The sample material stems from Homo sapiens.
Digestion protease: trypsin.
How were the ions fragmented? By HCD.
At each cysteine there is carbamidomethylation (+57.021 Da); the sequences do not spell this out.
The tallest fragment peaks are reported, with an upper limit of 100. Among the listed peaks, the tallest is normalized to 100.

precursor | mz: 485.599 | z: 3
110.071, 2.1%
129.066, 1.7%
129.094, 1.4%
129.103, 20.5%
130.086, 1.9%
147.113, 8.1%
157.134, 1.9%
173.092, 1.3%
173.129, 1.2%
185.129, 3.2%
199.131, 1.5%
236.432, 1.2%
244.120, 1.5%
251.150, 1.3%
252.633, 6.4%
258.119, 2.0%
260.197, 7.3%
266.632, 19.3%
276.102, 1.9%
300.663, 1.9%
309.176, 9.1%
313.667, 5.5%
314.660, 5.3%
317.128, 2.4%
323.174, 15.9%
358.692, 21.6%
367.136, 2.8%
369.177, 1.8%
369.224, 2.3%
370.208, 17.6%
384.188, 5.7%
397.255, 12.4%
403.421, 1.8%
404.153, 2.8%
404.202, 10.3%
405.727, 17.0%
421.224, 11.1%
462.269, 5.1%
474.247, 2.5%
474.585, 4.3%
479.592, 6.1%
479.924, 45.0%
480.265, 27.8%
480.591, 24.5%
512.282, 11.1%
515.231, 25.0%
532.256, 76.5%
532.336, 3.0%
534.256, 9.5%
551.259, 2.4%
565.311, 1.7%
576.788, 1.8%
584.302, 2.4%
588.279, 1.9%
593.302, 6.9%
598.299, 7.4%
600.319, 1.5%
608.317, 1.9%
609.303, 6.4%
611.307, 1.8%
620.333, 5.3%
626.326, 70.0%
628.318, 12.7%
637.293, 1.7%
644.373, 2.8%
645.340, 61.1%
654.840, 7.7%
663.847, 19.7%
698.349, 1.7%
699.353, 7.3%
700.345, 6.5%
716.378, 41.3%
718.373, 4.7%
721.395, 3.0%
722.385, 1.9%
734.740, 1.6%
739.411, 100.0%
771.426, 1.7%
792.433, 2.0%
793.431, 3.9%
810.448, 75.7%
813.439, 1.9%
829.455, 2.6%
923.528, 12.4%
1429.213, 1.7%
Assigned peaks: y1 (147.11), y2 (260.20), y3 (397.26), y3 2+ (199.13), y4 (512.28), y5 (626.33), y5 2+ (313.67), y6 (739.41), y6 2+ (370.21), y7 (810.45), y7 2+ (405.73), y8 (923.53), y8 2+ (462.27), y11 2+ (620.33), y12 2+ (663.85), b5 (532.26), b5 2+ (266.63), b6 (645.34), b6 2+ (323.17), b7 (716.38), b7 2+ (358.69), b8 (829.46), b11 2+ (598.30), b12 2+ (654.84), y1-H2O (129.10), y1-NH3 (130.09), y5-H2O (608.32), y5-NH3 (609.30), y6-H2O (721.40), y6-NH3 (722.39), y7-H2O (792.43), b5-NH3 (515.23), b5-NH3 2+ (258.12), b6-NH3 (628.32), b6-NH3 2+ (314.66), b7-NH3 (699.35), prec-H2O 3+ (479.59), prec-NH3 3+ (479.92), int. IA-CO (157.13), int. IA (185.13), int. HL (251.15), int. SGM (276.10), int. GMQ (317.13), int. NDH (367.14), imm. H (110.07)
Proposed peptides:
- KSGMQIALNDHLK: 99%
Modified residues: none
Molecular formula: C62H107N19O19S
Calculated monoisotopic mass: 1453.7711 Da
Intensity explained: 81%
Bonds covered: 10 of 12
From protein: Endothelin receptor type B (EDNRB, P24530)
Taxon: Homo sapiens
Order taken from the database: G3-Q5